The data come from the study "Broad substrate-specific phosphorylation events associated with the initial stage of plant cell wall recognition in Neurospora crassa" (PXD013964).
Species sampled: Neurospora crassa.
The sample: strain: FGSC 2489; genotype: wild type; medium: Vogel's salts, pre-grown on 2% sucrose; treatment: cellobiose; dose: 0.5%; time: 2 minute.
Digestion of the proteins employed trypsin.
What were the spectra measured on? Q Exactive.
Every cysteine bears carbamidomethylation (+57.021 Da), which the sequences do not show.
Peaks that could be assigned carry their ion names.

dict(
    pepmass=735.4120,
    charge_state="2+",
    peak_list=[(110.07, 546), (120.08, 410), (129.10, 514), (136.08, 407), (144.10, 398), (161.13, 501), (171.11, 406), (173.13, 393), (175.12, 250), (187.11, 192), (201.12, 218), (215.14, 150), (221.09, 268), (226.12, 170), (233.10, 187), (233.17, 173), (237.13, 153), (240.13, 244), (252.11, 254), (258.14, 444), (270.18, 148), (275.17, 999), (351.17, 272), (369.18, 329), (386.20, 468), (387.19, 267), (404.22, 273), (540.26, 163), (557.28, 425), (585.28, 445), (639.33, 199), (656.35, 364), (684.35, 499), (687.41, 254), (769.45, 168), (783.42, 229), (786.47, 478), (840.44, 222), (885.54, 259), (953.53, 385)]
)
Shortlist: no confident match
Observed mass: 1468.809 Da